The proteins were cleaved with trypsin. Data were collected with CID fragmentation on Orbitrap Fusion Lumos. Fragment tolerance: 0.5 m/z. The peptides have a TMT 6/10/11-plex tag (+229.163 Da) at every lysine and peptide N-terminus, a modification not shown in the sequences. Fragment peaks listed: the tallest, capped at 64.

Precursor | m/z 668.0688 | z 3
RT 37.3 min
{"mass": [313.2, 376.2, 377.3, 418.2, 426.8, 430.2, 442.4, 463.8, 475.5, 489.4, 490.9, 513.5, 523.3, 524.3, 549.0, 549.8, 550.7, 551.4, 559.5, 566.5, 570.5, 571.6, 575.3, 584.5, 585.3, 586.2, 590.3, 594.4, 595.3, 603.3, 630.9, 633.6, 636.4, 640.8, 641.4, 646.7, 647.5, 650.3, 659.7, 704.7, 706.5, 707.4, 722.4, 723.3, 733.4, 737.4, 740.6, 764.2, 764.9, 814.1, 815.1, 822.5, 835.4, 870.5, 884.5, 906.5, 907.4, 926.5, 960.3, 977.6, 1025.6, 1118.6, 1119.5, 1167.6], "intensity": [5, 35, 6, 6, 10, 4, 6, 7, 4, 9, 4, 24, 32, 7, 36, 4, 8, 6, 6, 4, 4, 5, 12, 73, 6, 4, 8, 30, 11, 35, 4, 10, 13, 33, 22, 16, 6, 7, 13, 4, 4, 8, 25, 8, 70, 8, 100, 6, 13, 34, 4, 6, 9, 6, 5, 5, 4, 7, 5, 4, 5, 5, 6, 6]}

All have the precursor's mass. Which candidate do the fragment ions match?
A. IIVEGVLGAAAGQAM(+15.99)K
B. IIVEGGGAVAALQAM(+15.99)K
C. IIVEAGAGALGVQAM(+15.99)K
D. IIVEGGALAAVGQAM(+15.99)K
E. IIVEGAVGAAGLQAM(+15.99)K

(B)
Compare the matched b and y ions: 6 for A, 15 for B, 6 for C, 8 for D and 9 for E.

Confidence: secure, 99%
Fragment assignments: 376.2 [y1]; 377.3 [y1+i]; 418.2 [y5(2+)]; 463.8 [b8(2+)]; 489.4 [y7(2+)]; 513.5 [b9(2+)]; 523.3 [y2]; 524.3 [y2+i]; 549.0 [b10(2+)]; 575.3 [b11-H2O(2+)]; 584.5 [b11(2+)]; 594.4 [y3]; 595.3 [y3+i]; 603.3 [y10(2+)]; 640.8 [b12(2+)]; 659.7 [y12(2+)]; 722.4 [y4]; 723.3 [y4+i]; 740.6 [b14(2+)]; 764.9 [y14-H2O(2+)]; 814.1 [b15(2+)]; 835.4 [y5]; 906.5 [y6]; 926.5 [b8]; 977.6 [y7]; 1025.6 [b9]; 1167.6 [b11]